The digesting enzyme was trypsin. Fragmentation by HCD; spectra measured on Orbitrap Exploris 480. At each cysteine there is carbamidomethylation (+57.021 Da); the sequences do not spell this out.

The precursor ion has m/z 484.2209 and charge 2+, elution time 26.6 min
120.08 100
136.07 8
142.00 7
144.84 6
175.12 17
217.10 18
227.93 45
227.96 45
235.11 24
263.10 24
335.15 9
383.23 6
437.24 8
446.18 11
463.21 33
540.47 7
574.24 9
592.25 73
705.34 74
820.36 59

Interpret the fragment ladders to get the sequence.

From precursor m/z 484.2209 and charge 2+, the neutral mass comes to 966.427 Da.

From a start of water plus a proton (19.018), the y ions read from the C-terminal end:
y1 175.12: +156.10 = R
y2 335.15: +160.03 = C(+57.02)
y3 463.21: +128.06 = Q
y4 592.25: +129.04 = E
y5 705.34: +113.09 = L/I
y6 820.36: +115.02 = D
Between the last y ion and the whole peptide (MH+): 147.07 = F

For the matched peptide, FDIEQCR, the calculated mass is 966.423 Da. The steps do not tell L from I, so the letters chosen there are not shown by the ladders.

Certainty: 99%
Fragment assignments:
175.12  y1+
335.15  y2+
463.21  y3+
592.25  y4+
705.34  y5+
820.36  y6+
263.10  b2+
446.18  y3-NH3+
574.24  y4-H2O+
235.11  a2+
120.08  immonium F